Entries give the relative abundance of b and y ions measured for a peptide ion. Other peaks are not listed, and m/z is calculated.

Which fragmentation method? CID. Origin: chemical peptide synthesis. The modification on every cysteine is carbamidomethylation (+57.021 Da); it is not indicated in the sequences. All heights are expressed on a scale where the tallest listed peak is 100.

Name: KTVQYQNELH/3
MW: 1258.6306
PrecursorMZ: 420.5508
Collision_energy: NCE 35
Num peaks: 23
156.08 5 y1
229.14 14 b4^2
230.15 4 b2
256.63 5 y4^2
269.16 10 y2
310.67 13 b5^2
320.66 21 y5^2
329.22 13 b3
374.70 60 b6^2
398.20 14 y3
402.19 49 y6^2
431.72 9 b7^2
457.28 59 b4
466.22 9 y7^2
496.25 12 b8^2
512.25 100 y4
515.75 9 y8^2
552.79 1 b9^2
566.28 7 y9^2
620.34 19 b5
640.30 16 y5
748.40 4 b6
803.37 5 y6

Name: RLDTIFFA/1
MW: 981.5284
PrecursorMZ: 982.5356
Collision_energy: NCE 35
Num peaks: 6
385.22 100 b3
486.27 15 b4
599.35 20 b5
746.42 37 b6
826.43 2 y7
893.49 73 b7

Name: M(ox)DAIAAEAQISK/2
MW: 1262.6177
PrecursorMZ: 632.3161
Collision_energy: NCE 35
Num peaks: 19
234.14 3 y2
263.07 16 b2
334.11 35 b3
347.23 4 y3
447.19 31 b4
475.29 7 y4
518.23 12 b5
546.32 13 y5
589.27 6 b6
675.37 18 y6
718.31 6 b7
746.40 39 y7
789.34 5 b8
817.44 100 y8
917.40 4 b9
930.53 34 y9
1001.56 9 y10
1030.49 7 b10
1117.52 3 b11

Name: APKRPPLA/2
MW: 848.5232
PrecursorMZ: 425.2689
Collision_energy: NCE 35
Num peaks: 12
169.10 6 b2
297.19 8 b3
300.19 2 y3
324.20 2 b6^2
341.22 38 y6^2
380.75 22 b7^2
389.75 100 y7^2
397.24 26 y4
453.29 12 b4
553.35 17 y5
681.44 22 y6
778.49 3 y7

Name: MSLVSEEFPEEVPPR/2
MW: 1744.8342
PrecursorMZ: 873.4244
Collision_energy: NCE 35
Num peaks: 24
272.17 2 y2
332.16 3 b3
369.22 76 y3
431.23 6 b4
468.29 10 y4
518.26 2 b5
597.34 2 y5
647.31 3 b6
658.31 1 y11^2
707.85 2 y12^2
726.38 4 y6
764.39 4 y13^2
776.35 13 b7
807.90 1 y14^2
823.43 87 y7
923.42 25 b8
970.50 38 y8
1099.54 18 y9
1149.51 2 b10
1228.58 11 y10
1278.56 11 b11
1315.62 34 y11
1377.62 100 b12
1414.68 4 y12

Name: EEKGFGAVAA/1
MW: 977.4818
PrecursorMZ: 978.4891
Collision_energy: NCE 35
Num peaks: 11
387.19 8 b3
444.21 4 b4
535.29 4 y6
591.28 14 b5
592.31 21 y7
648.30 6 b6
719.34 31 b7
720.40 58 y8
818.40 100 b8
849.45 26 y9
889.44 93 b9

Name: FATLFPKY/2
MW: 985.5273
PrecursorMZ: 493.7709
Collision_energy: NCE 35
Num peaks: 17
182.08 14 y1
219.11 40 b2
277.65 2 y4^2
310.18 11 y2
320.16 25 b3
334.19 2 y5^2
384.72 16 y6^2
403.23 30 b7^2
407.23 79 y3
433.24 15 b4
554.30 94 y4
580.31 19 b5
667.38 57 y5
677.37 5 b6
768.43 100 y6
805.46 14 b7
839.47 9 y7

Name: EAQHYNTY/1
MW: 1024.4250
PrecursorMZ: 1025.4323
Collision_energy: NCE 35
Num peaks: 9
397.17 4 y3
466.20 29 b4
560.24 3 y4
629.27 100 b5
697.29 64 y5
743.31 63 b6
825.35 13 y6
844.36 85 b7
896.39 10 y7